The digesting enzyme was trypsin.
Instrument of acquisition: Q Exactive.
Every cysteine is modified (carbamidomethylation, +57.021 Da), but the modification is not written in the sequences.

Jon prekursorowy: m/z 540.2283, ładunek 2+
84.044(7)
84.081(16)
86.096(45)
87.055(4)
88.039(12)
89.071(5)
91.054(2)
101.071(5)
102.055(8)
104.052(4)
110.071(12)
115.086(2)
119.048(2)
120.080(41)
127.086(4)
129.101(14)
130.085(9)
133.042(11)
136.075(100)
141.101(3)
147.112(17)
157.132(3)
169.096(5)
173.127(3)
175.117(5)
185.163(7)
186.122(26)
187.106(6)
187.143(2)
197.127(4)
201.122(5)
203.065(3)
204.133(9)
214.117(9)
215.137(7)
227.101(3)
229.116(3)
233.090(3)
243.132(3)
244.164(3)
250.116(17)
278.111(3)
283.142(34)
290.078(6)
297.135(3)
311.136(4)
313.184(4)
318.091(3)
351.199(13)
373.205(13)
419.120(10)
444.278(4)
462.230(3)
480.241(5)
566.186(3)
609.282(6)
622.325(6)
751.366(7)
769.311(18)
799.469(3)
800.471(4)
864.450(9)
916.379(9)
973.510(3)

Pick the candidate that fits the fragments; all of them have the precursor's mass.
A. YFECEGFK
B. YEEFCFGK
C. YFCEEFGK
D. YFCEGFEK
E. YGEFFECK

YFCEEFGK, listed as C. Matched b and y fragment ions: 6 for A, 4 for B, 8 for C, 6 for D and 2 for E.

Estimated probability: 0.99
Ion assignments: imm(Y) = 136.075 | imm(F) = 120.080 | a2 = 283.142 | y2-H2O = 186.122 | y6 = 769.311 | y1 = 147.112 | imm(K-NH3) = 84.081 | y1-H2O = 129.101 | y3 = 351.199 | imm(C(cam)) = 133.042 | int CEE = 419.120 | y1-NH3 = 130.085 | y2 = 204.133 | y7 = 916.379 | imm(E) = 102.055 | imm(E-H2O) = 84.044 | y5 = 609.282 | int CE = 290.078 | y2-NH3 = 187.106 | y4 = 480.241 | b2 = 311.136 | int FCEE = 566.186 | y4-H2O = 462.230